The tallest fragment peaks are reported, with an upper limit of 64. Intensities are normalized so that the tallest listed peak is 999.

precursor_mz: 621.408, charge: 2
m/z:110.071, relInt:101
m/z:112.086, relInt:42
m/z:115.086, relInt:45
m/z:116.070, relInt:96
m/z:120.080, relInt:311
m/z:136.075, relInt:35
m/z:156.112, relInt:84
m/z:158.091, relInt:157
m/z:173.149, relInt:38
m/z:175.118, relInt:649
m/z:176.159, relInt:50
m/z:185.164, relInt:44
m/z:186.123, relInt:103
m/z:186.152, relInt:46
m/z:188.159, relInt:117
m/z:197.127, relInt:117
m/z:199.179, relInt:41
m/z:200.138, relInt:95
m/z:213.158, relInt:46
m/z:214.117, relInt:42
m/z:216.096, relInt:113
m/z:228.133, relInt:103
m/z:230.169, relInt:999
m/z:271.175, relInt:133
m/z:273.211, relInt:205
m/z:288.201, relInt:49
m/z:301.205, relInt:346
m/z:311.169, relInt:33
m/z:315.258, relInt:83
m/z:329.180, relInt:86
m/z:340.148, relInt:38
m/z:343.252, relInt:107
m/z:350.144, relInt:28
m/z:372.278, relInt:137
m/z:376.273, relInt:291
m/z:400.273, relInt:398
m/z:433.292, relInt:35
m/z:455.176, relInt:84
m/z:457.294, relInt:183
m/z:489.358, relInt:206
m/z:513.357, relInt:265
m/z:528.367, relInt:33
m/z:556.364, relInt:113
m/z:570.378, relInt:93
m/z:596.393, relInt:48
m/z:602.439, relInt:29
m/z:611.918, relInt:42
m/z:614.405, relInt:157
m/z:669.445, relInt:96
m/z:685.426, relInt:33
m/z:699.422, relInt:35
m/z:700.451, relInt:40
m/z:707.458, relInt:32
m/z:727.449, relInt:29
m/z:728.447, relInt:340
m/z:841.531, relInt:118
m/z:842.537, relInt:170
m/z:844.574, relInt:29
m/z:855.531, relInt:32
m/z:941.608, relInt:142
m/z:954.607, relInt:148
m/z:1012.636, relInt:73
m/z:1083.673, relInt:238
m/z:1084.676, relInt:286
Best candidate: (tmt)-AVLTNILLR - 0.99
Modifications: a TMT 6/10/11-plex tag on the N-terminus
Chemical formula: C54[13C]4H105N14[15N]O14
Theoretical neutral mass: 1240.8070 Da
Intensity explained: 59%
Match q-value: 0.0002
Interpreted peaks: 175.118 is y1+, 288.201 is y2+, 842.537 is y7+, 941.608 is y8+, 301.205 is b1+, 400.273 is b2+, 513.357 is b3+, 614.405 is b4+, 728.447 is b5+, 841.531 is b6+, 954.607 is b7+, 158.091 is y1-NH3+, 271.175 is y2-NH3+, 596.393 is b4-H2O+, 273.211 is a1+, 372.278 is a2+, 700.451 is a5+, 185.164 is VL-CO internal, 200.138 is NI-CO internal, 213.158 is VL internal, 216.096 is TN internal, 228.133 is NI internal, 311.169 is LTN-H2O internal, 329.180 is LTN internal, 112.086 is immonium R-NH3, 230.169 is tag ion

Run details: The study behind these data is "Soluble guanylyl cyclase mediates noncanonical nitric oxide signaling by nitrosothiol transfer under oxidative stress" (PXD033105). Species in the dataset: Mus musculus and Rattus norvegicus. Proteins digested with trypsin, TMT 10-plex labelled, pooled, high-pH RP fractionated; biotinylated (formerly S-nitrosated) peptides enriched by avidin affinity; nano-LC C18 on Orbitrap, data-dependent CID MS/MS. Peptides were generated by digestion with trypsin. The instrument used was Q Exactive HF.